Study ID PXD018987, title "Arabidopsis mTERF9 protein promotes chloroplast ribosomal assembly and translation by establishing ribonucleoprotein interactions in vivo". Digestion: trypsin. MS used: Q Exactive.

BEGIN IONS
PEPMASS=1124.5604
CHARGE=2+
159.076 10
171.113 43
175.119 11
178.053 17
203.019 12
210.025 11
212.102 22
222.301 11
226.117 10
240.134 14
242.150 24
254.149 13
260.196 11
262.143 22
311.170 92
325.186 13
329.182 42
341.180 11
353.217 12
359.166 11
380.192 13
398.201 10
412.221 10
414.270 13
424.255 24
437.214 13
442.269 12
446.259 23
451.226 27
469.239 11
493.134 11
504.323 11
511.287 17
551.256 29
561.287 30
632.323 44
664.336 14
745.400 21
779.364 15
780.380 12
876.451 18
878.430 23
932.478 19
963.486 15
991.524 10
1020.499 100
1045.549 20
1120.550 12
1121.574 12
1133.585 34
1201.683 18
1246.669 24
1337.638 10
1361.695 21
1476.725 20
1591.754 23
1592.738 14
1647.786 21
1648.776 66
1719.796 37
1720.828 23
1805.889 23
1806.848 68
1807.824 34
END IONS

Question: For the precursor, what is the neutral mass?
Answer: In daltons, 2247.106, from (m/z − 1.00728) × 2.

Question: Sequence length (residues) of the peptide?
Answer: The peptide has 23 residues.

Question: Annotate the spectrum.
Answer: 262.143: y2+ +DK; 446.259: y4+ +AI; 561.287: y5+ +D; 632.323: y6+ +A; 745.400: y7+ +I; 876.451: y8+ +M; 963.486: y9+ +S; 1020.499: y10+ +G; 1133.585: y11+ +I; 1246.669: y12+ +L; 1361.695: y13+ +D; 1476.725: y14+ +D; 1591.754: y15+ +N[+0.9840]; 1648.776: y16+ +G; 1719.796: y17+ +A; 1806.848: y18+ +S; 171.113: b2+ +AV; 242.150: b3+ +A; 329.182: b4+ +S; 442.269: b5+ +I; 311.170: b4-H2O+; 424.255: b5-H2O+; 511.287: b6-H2O+; 414.270: a5+; 159.076: internal AS

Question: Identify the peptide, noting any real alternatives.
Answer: AVASISAGN[+0.9840]DDLIGSMIADAIDK (99%)

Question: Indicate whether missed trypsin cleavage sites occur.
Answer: None were missed.

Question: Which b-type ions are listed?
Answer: b2, b3, b4 and b5.